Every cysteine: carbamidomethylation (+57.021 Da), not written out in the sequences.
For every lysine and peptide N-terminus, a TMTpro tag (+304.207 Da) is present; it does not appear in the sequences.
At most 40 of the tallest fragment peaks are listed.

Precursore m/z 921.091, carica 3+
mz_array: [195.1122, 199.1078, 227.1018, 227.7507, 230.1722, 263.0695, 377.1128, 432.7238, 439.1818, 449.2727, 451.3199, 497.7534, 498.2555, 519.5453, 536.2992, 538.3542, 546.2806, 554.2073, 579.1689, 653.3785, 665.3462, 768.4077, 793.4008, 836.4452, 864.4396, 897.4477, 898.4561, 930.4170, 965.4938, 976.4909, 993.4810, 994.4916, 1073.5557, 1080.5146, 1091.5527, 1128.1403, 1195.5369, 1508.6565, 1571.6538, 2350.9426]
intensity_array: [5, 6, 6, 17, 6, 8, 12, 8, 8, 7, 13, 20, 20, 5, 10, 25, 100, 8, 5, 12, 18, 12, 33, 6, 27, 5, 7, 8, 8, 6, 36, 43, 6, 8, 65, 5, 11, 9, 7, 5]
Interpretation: GSSEQAESDNM(ox)DVPPEDDSK - 0.99
PTMs: oxidation on M11
Molecular formula: C99[13C]14H179N25[15N]4O48S
Calculated mass: 2760.2529 Da
Share of listed intensity explained: 86%
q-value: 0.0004
Residues whose order the peaks leave open: G1-S2, N10-D12
Labelled peaks: internal PP 195.1122, internal PE-CO 199.1078, internal PE 227.1018, internal M(ox)D 263.0695, internal DNM(ox) 377.1128, internal PPED 439.1818, b2 449.2727, y1 451.3199, y6++ 497.7534, y6++ isotope 498.2555, b3 536.2992, y2 538.3542, y7++ 546.2806, internal PPEDD 554.2073, y3 653.3785, b4 665.3462, y4 768.4077, b5 793.4008, a6 836.4452, b6 864.4396, y5 897.4477, y6-H2O 976.4909, b7 993.4810, y6 994.4916, b8 1080.5146, y7 1091.5527, b9 1195.5369, b12 1571.6538

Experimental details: The sample was sourced from Homo sapiens. Experimental condition: material: cells. Proteins were subjected to digestion with trypsin. The fragments were produced by HCD.